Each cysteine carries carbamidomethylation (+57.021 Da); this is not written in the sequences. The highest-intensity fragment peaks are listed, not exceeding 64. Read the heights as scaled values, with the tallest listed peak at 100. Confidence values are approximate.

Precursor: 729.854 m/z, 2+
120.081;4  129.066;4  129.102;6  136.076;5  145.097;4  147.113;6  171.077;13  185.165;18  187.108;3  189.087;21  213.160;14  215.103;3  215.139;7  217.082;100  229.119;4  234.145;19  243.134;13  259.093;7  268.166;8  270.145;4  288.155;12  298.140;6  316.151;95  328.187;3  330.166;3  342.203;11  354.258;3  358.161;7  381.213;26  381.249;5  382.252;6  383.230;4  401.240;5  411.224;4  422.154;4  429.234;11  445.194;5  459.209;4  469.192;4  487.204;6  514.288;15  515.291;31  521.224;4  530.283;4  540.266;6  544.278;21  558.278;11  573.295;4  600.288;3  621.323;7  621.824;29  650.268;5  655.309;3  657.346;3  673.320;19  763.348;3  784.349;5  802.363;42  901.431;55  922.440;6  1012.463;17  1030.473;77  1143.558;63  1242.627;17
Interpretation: TDVLEVEEYFSK
Conf.: almost certain, 99%
Cleavages seen: 10 of 11
Protein: Adenylosuccinate lyase (purB, P74384)
Position in protein: 246-257
Species: Synechocystis sp.
Stretches of unproven order: T1-D2
Annotated peaks: 217.08 (b2) | 316.15 (b3) | 1030.47 (y8) | 1143.56 (y9) | 901.43 (y7) | 802.36 (y6) | 381.21 (y3) | 544.28 (y4) | 189.09 (a2) | 673.32 (y5) | 234.15 (y2) | 185.17 (int. VL-CO) | 1242.63 (y10) | 1012.46 (y8-H2O) | 213.16 (int. VL) | 243.13 (int. LE) | 288.16 (a3) | 429.23 (b4) | 342.20 (int. VLE) | 558.28 (b5) | 215.14 (int. LE-CO) | 358.16 (int. EVE) | 259.09 (int. EE) | 147.11 (y1) | 298.14 (b3-H2O) | 129.10 (y1-H2O) | 487.20 (int. EVEE) | 540.27 (b5-H2O) | 401.24 (a4) | 136.08 (immonium Y) | 784.35 (y6-H2O) | 422.15 (int. EEY) | 120.08 (immonium F) | 411.22 (b4-H2O) | 530.28 (a5) | 229.12 (int. EV) | 521.22 (int. VEEY) | 187.11 (int. DV-CO) | 328.19 (int. DVL) | 657.35 (b6) | 655.31 (y5-H2O) | 215.10 (int. DV)

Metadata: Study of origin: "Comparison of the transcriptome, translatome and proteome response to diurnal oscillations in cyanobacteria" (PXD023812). The sample derives from Synechocystis sp. PCC 6803 substr. GT-I. Sample details: strain: PCC 6803 substrain GT-I; material: cells; medium: BG-11; setting: turbidostat photobioreactor, artificial day-night light regime, 7% CO2. Protease: trypsin. Peptides were fragmented with HCD and the spectra were recorded on Q Exactive HF.